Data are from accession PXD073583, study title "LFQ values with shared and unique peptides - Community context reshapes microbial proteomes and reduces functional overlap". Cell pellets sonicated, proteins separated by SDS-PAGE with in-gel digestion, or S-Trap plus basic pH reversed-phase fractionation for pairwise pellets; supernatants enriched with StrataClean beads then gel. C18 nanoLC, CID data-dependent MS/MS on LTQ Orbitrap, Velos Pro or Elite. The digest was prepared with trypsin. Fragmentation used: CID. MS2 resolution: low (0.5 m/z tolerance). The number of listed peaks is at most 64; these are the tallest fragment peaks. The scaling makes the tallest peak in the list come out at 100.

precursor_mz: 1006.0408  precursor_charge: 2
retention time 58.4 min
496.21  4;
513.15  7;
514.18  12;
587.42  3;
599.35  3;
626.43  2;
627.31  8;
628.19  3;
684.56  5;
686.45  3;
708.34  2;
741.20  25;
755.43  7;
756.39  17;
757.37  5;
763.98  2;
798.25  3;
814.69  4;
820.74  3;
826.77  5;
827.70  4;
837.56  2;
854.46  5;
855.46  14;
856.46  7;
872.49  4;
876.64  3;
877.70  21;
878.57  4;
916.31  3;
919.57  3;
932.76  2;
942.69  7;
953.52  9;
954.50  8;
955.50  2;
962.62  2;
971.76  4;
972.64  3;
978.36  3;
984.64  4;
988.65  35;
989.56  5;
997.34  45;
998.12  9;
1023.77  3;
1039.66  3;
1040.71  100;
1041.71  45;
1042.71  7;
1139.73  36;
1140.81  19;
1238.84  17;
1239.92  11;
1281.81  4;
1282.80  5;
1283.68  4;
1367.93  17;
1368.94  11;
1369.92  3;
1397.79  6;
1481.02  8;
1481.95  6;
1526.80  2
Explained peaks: 587.42 [y5], 686.45 [y6], 814.69 [y7], 1040.71 [y9], 1139.73 [y10], 1238.84 [y11], 1367.93 [y12], 684.56 [y12^2], 1481.02 [y13], 741.20 [y13^2], 877.70 [y16^2], 872.49 [b8], 514.18 [b5-NH3], 626.43 [b6-H2O], 627.31 [b6-NH3], 755.43 [b7-H2O], 756.39 [b7-NH3], 854.46 [b8-H2O], 855.46 [b8-NH3], 953.52 [b9-H2O], 997.34 [precursor-H2O^2], 628.19 [b6-NH3 isotope], 757.37 [b7-NH3 isotope], 856.46 [b8-NH3 isotope], 1041.71 [y9 isotope], 1140.81 [y10 isotope], 1239.92 [y11 isotope], 1368.94 [y12 isotope], 1481.95 [y13 isotope]
Best candidate: QETGDIEVVPEKVEILGR (confidence 99%)
Precursor mass error: +1.8 ppm; Share of listed intensity explained: 73%; Bond coverage: 9 of 17; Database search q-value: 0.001; Protein: Aspartate--tRNA ligase (aspS, A0A1M6BWM7); Species: Butyrivibrio fibrisolvens; Measured neutral mass: 2010.067 Da; Order not shown by the fragments: Q1-E2, T3-D5, P10-E11, E14-R18